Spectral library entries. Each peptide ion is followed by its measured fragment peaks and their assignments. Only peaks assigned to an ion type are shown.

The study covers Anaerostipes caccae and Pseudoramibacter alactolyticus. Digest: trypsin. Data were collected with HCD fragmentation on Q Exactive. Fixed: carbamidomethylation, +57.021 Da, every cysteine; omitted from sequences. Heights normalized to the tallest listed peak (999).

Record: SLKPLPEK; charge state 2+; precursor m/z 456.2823
* m/z: 129.102; int: 999; label: y1-H2O
* m/z: 70.066; int: 690; label: imm. P
* m/z: 86.097; int: 680; label: imm. L/I
* m/z: 84.081; int: 623; label: imm. K-NH3
* m/z: 373.208; int: 370; label: y3
* m/z: 173.129; int: 323; label: a2
* m/z: 583.343; int: 307; label: y5
* m/z: 147.113; int: 219; label: y1
* m/z: 130.086; int: 173; label: y1-NH3
* m/z: 84.045; int: 86; label: imm. E-H2O
* m/z: 711.439; int: 83; label: y6
* m/z: 356.222; int: 75; label: y6^2
* m/z: 102.055; int: 73; label: imm. E
* m/z: 539.355; int: 51; label: b5
* m/z: 347.713; int: 41; label: y6-NH3^2
* m/z: 201.124; int: 41; label: b2
* m/z: 101.108; int: 36; label: imm. K
How sure: fairly confident

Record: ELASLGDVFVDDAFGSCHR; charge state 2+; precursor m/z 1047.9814
* m/z: 1310.556; int: 999; label: y11
* m/z: 1581.678; int: 789; label: y14
* m/z: 1064.422; int: 544; label: y9
* m/z: 1163.491; int: 519; label: y10
* m/z: 834.367; int: 505; label: y7
* m/z: 949.398; int: 382; label: y8
* m/z: 1409.636; int: 378; label: y12
* m/z: 616.262; int: 248; label: y5
* m/z: 383.192; int: 191; label: b4-H2O
* m/z: 1524.643; int: 188; label: y13
* m/z: 243.133; int: 176; label: b2
* m/z: 215.139; int: 171; label: a2
* m/z: 1694.752; int: 165; label: y15
* m/z: 1781.783; int: 151; label: y16
* m/z: 763.328; int: 148; label: y6
* m/z: 201.123; int: 148; label: int. SL
* m/z: 175.119; int: 125; label: y1
* m/z: 686.334; int: 121; label: b7
* m/z: 472.209; int: 118; label: y3
* m/z: 559.238; int: 110; label: y4
* m/z: 401.202; int: 106; label: b4
* m/z: 173.128; int: 101; label: int. SL-CO
* m/z: 496.278; int: 97; label: b5-H2O
* m/z: 296.160; int: 91; label: b3-H2O
* m/z: 373.171; int: 90; label: int. SLGD
* m/z: 286.139; int: 80; label: int. LGD
* m/z: 225.124; int: 57; label: b2-H2O
How sure: confident

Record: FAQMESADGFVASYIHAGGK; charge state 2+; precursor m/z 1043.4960
* m/z: 1479.732; int: 999; label: y15
* m/z: 347.171; int: 968; label: b3
* m/z: 1206.647; int: 719; label: y12
* m/z: 469.253; int: 688; label: y5
* m/z: 903.458; int: 686; label: y9
* m/z: 1321.644; int: 684; label: y13
* m/z: 832.435; int: 639; label: y8
* m/z: 1002.540; int: 603; label: y10
* m/z: 1739.786; int: 549; label: y17
* m/z: 1392.697; int: 536; label: y14
* m/z: 1608.764; int: 368; label: y16
* m/z: 582.343; int: 326; label: y6
* m/z: 332.193; int: 269; label: y4
* m/z: 219.113; int: 259; label: b2
* m/z: 261.156; int: 253; label: y3
* m/z: 925.448; int: 231; label: y18-H2O^2
* m/z: 191.118; int: 222; label: a2
* m/z: 607.256; int: 157; label: b5
* m/z: 209.102; int: 100; label: int. HA
How sure: confident

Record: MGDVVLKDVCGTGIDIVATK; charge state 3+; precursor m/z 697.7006
* m/z: 304.096; int: 999; label: b3
* m/z: 816.485; int: 510; label: y8
* m/z: 974.557; int: 467; label: y10
* m/z: 646.376; int: 451; label: y6
* m/z: 1348.693; int: 377; label: y13
* m/z: 375.170; int: 376; label: a4
* m/z: 319.197; int: 370; label: y3
* m/z: 248.161; int: 348; label: y2
* m/z: 1134.577; int: 345; label: y11
* m/z: 418.268; int: 320; label: y4
* m/z: 147.113; int: 278; label: y1
* m/z: 371.195; int: 264; label: int. GDVV
* m/z: 531.352; int: 256; label: y5
* m/z: 272.124; int: 251; label: int. GDV
* m/z: 738.891; int: 225; label: y14^2
* m/z: 795.433; int: 211; label: y15^2
* m/z: 858.440; int: 208; label: b8
* m/z: 1233.662; int: 202; label: y12
* m/z: 956.532; int: 196; label: y10-H2O
* m/z: 357.212; int: 195; label: int. LKD
* m/z: 403.164; int: 178; label: b4
* m/z: 980.525; int: 177; label: y19^2
* m/z: 456.281; int: 176; label: int. VLKD
* m/z: 917.525; int: 176; label: y9
* m/z: 189.068; int: 161; label: b2
* m/z: 759.464; int: 156; label: y7
* m/z: 615.325; int: 143; label: b6
* m/z: 314.173; int: 129; label: int. DVV
* m/z: 1117.552; int: 127; label: b10
* m/z: 242.186; int: 126; label: int. LK
* m/z: 1476.776; int: 122; label: y14
* m/z: 201.123; int: 122; label: y4-NH3^2
* m/z: 343.198; int: 108; label: int. KDV
* m/z: 502.235; int: 107; label: b5
* m/z: 213.160; int: 98; label: int. VL
How sure: confident

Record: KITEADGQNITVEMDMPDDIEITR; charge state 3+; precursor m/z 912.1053
* m/z: 958.483; int: 999; label: y8
* m/z: 1204.552; int: 373; label: y10
* m/z: 1089.529; int: 342; label: y9
* m/z: 957.470; int: 202; label: b9
* m/z: 1335.593; int: 184; label: y11
* m/z: 1070.542; int: 177; label: b10
* m/z: 1464.634; int: 172; label: y12
* m/z: 746.404; int: 161; label: y6
* m/z: 631.378; int: 149; label: y5
* m/z: 1153.594; int: 138; label: b11-H2O
* m/z: 1171.601; int: 134; label: b11
* m/z: 215.139; int: 128; label: int. IT
* m/z: 1664.753; int: 111; label: y14
* m/z: 479.747; int: 102; label: y8^2
* m/z: 417.162; int: 100; label: int. TEAD
* m/z: 843.428; int: 98; label: b8
* m/z: 231.097; int: 97; label: int. TE
* m/z: 1270.653; int: 85; label: b12
* m/z: 1399.702; int: 85; label: b13
* m/z: 201.123; int: 84; label: int. TV
* m/z: 358.108; int: 81; label: int. EMD-H2O
* m/z: 658.341; int: 80; label: b6
* m/z: 1563.702; int: 79; label: y13
* m/z: 518.293; int: 73; label: y4
* m/z: 1645.766; int: 72; label: b15
* m/z: 861.436; int: 67; label: y7
* m/z: 376.115; int: 65; label: int. EMD
* m/z: 328.113; int: 64; label: int. PDD
* m/z: 389.251; int: 63; label: y3
* m/z: 276.167; int: 63; label: y2
* m/z: 479.236; int: 55; label: b9^2
* m/z: 577.791; int: 55; label: b11-NH3^2
* m/z: 203.102; int: 54; label: int. TE-CO
* m/z: 626.833; int: 52; label: b12-H2O^2
* m/z: 940.445; int: 49; label: b9-NH3
* m/z: 213.087; int: 46; label: int. PD
* m/z: 330.164; int: 46; label: int. TVE
* m/z: 586.305; int: 45; label: b11^2
* m/z: 229.118; int: 45; label: int. VE
* m/z: 535.775; int: 41; label: b10^2
* m/z: 197.128; int: 39; label: int. IT-H2O
* m/z: 1446.634; int: 37; label: y12-H2O
* m/z: 627.322; int: 35; label: b12-NH3^2
How sure: confident